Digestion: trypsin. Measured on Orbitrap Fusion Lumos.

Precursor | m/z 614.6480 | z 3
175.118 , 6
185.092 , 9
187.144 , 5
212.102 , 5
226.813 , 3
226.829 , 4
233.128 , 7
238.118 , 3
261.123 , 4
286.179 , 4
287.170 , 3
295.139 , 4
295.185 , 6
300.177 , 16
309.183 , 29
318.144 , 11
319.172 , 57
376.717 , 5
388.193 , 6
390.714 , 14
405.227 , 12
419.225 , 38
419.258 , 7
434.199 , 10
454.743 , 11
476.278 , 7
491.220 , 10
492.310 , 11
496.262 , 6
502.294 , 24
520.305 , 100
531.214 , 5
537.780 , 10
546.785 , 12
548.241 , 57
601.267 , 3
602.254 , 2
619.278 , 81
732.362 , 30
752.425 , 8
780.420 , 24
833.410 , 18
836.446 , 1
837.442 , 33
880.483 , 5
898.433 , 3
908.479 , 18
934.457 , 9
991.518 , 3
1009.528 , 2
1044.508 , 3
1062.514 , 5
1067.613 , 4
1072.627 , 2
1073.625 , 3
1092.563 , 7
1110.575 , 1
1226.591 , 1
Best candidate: (tmtpro)-GGTPYGATTIAGGDGSR (confidence 0.99)
Molecular formula: C71[13C]7H125N21[15N]2O28; Calculated monoisotopic mass: 1840.9240 Da; Mass error: -1.0 ppm; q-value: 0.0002; Observed mass: 1840.922 Da; Residues the ladder does not order: G1-G2, P4-Y5, G15-S16
Ions assigned: 175.12: y1, 233.13: internal PY-CO, 261.12: internal PY, 318.14: internal PYG, 319.17: y3, 419.26: b2, 434.20: y4, 491.22: y5, 492.31: a3, 502.29: b3-H2O, 520.31: b3, 531.21: y6-NH3, 548.24: y6, 601.27: y7-H2O, 602.25: y7-NH3, 619.28: y7, 732.36: y8, 752.43: a5, 780.42: b5, 833.41: y9, 837.44: b6, 880.48: a7, 908.48: b7, 934.46: y10, 991.52: b8-H2O, 1009.53: b8, 1044.51: y12-H2O, 1062.51: y12, 1092.56: b9-H2O, 1110.58: b9